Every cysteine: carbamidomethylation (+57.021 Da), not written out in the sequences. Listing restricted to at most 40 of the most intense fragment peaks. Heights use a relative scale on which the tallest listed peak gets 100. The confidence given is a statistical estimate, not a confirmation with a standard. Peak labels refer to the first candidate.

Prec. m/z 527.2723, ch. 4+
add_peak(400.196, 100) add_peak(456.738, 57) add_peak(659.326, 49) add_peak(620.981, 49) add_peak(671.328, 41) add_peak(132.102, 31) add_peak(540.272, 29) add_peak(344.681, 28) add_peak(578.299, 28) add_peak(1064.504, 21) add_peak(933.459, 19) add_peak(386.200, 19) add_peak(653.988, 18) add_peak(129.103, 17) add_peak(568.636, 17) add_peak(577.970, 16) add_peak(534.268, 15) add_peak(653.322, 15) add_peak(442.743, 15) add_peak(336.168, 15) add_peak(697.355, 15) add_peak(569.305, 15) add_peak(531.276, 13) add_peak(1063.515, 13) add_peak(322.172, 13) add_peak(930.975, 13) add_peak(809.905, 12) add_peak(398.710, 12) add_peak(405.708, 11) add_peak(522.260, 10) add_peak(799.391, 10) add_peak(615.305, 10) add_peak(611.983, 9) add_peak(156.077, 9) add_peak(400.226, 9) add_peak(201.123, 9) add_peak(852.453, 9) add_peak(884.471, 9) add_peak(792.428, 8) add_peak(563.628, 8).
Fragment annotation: y1 at 132.10; b4 at 534.27; b5 at 671.33; b5^2 at 336.17; b6 at 799.39; b6^2 at 400.20; b7^2 at 456.74; b8^2 at 522.26; b11^2 at 697.36; b13^2 at 809.91; b13^3 at 540.27; b14^3 at 577.97; b15^2 at 930.98; b15^3 at 620.98; y7-NH3 at 852.45; b5-H2O at 653.32; b14^3 iso1 at 578.30
Ranking: {"DRVYHQLMGHRPQLENL": "99%"}
Molecular formula: C91H144N30O26S; Precursor mass error: +0.6 ppm; Observed mass: 2105.060 Da; Peptide ends: one end was not made by the enzyme; Stretches of unproven order: D1-Y4, G9-R11, P12-Q13

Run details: Digestion enzyme: Asp-N. Instrument: Orbitrap Exploris 480 (fragmentation by HCD).